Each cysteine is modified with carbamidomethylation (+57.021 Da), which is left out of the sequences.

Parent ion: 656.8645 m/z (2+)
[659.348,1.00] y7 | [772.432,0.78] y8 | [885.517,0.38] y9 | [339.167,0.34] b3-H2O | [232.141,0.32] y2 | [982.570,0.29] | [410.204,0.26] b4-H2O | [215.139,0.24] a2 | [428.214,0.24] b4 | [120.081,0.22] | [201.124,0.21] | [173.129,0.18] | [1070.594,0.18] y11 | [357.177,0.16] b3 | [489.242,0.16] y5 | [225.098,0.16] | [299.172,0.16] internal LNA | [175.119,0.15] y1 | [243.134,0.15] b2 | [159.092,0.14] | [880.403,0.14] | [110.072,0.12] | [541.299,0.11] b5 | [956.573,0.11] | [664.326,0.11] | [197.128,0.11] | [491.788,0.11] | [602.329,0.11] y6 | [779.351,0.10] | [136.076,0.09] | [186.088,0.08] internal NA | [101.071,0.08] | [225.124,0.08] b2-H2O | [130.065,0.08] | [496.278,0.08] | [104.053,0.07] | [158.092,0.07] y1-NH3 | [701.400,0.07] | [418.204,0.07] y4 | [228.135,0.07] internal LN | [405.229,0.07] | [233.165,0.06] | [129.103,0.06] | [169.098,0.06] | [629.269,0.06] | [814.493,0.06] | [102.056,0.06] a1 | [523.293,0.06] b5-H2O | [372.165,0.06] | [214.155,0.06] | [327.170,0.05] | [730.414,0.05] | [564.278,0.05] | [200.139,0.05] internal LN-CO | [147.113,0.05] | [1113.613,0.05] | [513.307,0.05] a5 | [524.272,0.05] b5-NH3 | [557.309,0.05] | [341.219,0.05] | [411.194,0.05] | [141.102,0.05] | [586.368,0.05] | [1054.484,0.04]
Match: ELNALIGLAADGR
Certainty: 99%
Modified residues: none
Calculated mass: 1311.7147 Da
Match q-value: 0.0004
Protein: EF-hand calcium binding domain 14 (EFCAB14, A0A8V0ZQF6)
Location: 23-35
Neutral mass: 1311.714 Da
Another precursor seems to contribute: SHFEQWGTLTDCVVMR, 3+, precursor 655.97. Ions: 225.10 = b2, 372.17 = b3, 405.23 = y3, 629.27 = b5, 664.33 = y5, 779.35 = y6, 880.40 = y7

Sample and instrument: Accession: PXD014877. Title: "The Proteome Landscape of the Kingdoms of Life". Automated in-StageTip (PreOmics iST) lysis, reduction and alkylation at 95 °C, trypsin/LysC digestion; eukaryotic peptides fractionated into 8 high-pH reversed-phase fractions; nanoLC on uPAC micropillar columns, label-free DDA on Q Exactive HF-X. The sample: organism: Gallus gallus; fraction: high-pH fraction 7. Cleavage enzyme: trypsin. Which fragmentation method? HCD.